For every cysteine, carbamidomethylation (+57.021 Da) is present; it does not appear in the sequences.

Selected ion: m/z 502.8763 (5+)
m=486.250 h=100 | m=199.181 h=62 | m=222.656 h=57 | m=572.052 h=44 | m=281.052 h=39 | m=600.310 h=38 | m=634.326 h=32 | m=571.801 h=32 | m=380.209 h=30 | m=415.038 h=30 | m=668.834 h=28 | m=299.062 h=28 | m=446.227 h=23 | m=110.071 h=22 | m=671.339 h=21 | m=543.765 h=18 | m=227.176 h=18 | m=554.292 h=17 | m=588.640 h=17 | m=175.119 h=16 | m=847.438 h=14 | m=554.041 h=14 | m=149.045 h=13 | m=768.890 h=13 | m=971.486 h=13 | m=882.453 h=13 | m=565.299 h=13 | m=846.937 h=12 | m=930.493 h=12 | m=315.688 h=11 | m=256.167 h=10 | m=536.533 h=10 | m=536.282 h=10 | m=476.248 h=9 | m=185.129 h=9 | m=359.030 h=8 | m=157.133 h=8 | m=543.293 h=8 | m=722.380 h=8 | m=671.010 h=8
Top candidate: LLAALQHAGVTVHLDPDEADLRR
How sure: 99%
Modifications: none | Molecular formula: C109H180N34O34 | Calculated mass: 2509.3401 Da | Error: +2.0 ppm | Share of listed intensity explained: 64% | Bond coverage: 13 of 22 | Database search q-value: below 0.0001 | From protein: Gamma-glutamyl phosphate reductase (proA, P9WHV1) | Protein positions: 286-308 | Species: Mycobacterium tuberculosis | Neutral mass: 2509.345 Da
Fragment assignments:
m=486.250 h=100 y8(2+) | m=199.181 h=62 a2 | m=222.656 h=57 y3(2+) | m=572.052 h=44 ? | m=281.052 h=39 ? | m=600.310 h=38 y10(2+) | m=634.326 h=32 y17(3+) | m=571.801 h=32 ? | m=380.209 h=30 y6(2+) | m=415.038 h=30 ? | m=668.834 h=28 y11(2+) | m=299.062 h=28 ? | m=446.227 h=23 y11(3+) | m=110.071 h=22 imm(H) | m=671.339 h=21 ? | m=543.765 h=18 y9(2+) | m=227.176 h=18 b2 | m=554.292 h=17 ? | m=588.640 h=17 y16(3+) | m=175.119 h=16 y1 | m=847.438 h=14 y15(2+) iso1 | m=554.041 h=14 ? | m=149.045 h=13 ? | m=768.890 h=13 y13(2+) | m=971.486 h=13 y8 | m=882.453 h=13 y16(2+) | m=565.299 h=13 ? | m=846.937 h=12 y15(2+) | m=930.493 h=12 ? | m=315.688 h=11 y5(2+) | m=256.167 h=10 internal LAA | m=536.533 h=10 ? | m=536.282 h=10 ? | m=476.248 h=9 ? | m=185.129 h=9 internal LA | m=359.030 h=8 ? | m=157.133 h=8 internal LA-28 | m=543.293 h=8 ? | m=722.380 h=8 ? | m=671.010 h=8 ?

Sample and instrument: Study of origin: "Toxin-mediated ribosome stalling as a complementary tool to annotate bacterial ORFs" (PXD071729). The sample originates from Mycobacterium tuberculosis H37Rv. Protease: trypsin. Recorded on Orbitrap Eclipse.